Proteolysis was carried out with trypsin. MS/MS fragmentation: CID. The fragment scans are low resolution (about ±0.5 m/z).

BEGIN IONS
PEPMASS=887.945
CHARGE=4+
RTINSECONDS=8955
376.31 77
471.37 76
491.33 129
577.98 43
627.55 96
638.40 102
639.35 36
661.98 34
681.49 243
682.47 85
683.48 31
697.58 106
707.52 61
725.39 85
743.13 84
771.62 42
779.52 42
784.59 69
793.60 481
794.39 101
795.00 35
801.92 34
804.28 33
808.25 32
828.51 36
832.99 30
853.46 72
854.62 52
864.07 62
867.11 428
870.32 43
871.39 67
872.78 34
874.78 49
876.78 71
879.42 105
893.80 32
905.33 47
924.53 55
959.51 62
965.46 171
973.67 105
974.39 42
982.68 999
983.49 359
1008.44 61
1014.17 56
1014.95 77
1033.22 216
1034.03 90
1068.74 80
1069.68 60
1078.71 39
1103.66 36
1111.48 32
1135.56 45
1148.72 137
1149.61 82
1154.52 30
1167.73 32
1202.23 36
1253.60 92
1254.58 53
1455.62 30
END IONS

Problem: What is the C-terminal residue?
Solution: The residue is lysine (K).

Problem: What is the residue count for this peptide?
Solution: 27 residues.

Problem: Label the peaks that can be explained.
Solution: {"376.31": "y1", "491.33": "y2", "638.40": "y3", "725.39": "y4", "853.46": "y5", "924.53": "y6", "982.68": "y15^2", "1033.22": "y16^2", "1068.74": "y17^2", "1148.72": "y18^2", "471.37": "b2", "681.49": "b4", "1154.52": "b8", "627.55": "b9^2", "743.13": "b11^2", "793.60": "b12^2", "973.67": "y15-H2O^2", "1103.66": "b18-H2O^2", "1167.73": "b19-H2O^2", "1253.60": "b9 or y20-H2O^2", "639.35": "y3 13C", "682.47": "b4 13C"}

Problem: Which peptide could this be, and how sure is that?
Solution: [TMT6plex]-LQPLPSC[Carbamidomethyl]EVC[Carbamidomethyl]ATPSPEEVQSWAQSFDK[TMT6plex] (confident, 99%)

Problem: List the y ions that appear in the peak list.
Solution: y1, y2, y3, y4, y5, y6, y15, y16, y17 and y18.

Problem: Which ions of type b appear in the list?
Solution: b2, b4, b8, b9, b11 and b12.

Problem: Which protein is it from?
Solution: Regulator of G-protein signaling 19 (RGS19, P49795), residues 67 to 93.

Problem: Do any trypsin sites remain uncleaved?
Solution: No missed sites.